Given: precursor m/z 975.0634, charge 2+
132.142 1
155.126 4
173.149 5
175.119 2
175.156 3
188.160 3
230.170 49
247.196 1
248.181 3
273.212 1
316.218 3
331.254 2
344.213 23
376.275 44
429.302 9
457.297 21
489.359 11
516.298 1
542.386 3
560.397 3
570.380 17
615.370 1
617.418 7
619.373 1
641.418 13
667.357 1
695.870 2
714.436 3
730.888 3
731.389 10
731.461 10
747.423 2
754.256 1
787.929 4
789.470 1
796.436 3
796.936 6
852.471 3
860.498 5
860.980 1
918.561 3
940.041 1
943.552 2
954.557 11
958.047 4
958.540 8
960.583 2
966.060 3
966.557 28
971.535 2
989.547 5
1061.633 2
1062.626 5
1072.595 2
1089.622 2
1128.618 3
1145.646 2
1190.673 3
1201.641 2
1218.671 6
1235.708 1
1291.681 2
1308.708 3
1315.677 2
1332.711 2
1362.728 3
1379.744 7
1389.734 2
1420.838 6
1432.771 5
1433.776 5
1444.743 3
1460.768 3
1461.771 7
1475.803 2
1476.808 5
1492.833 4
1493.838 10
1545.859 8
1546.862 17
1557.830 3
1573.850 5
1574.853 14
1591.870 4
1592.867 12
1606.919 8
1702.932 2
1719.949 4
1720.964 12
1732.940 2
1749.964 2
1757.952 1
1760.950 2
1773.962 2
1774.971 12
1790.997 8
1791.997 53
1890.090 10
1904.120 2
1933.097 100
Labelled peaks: 376.275 is y1+ +K(tmt), 489.359 is y2+ +I, 560.397 is y3+ +A, 617.418 is y4+ +G, 731.461 is y5+ +N, 860.498 is y6+ +E, 989.547 is y7+ +E, 1145.646 is y8+ +R, 1308.708 is y9+ +Y, 1379.744 is y10+ +A, 1492.833 is y11+ +I, 344.213 is b1+ +(tmt)-N, 457.297 is b2+ +I, 570.380 is b3+ +I, 641.418 is b4+ +A, 960.583 is b6+ +YR, 1089.622 is b7+ +E, 1218.671 is b8+ +E, 1332.711 is b9+ +N, 1389.734 is b10+ +G, 1460.768 is b11+ +A, 730.888 is b11++, 1573.850 is b12+ +I, 714.436 is y5-NH3+, 971.535 is y7-H2O+, 1128.618 is y8-NH3+, 1291.681 is y9-NH3+, 1362.728 is y10-NH3+, 1475.803 is y11-NH3+, 943.552 is b6-NH3+, 1072.595 is b7-NH3+, 1201.641 is b8-NH3+, 1315.677 is b9-NH3+, 316.218 is a1+, 429.302 is a2+, 542.386 is a3+, 1061.633 is a7+, 1190.673 is a8+, 1432.771 is a11+, 1545.859 is a12+, 966.060 is precursor-H2O++, 966.557 is precursor-NH3++, 230.170 is whole tag, 1433.776 is a11+ M+1
Proposed peptide: (tmt)-NIIAYREENGAIK(tmt)
Estimated confidence: 0.99
Other contenders: none in contention
Modified residues: a TMT 6/10/11-plex tag on the N-terminus and a TMT 6/10/11-plex tag on K13 | Theoretical neutral mass: 1948.1148 Da | Precursor error: -1.3 ppm | Intensity explained: 46% | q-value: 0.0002 | Observed mass: 1948.112 Da | Residues whose order the peaks leave open: none

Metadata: The sample under study is from Staphylococcus aureus. Recorded for this sample: tmt mix: ticagrelor doses and temperatures (2D thermal proteome profiling). The proteins had been digested by trypsin. The measurements were made on Q Exactive.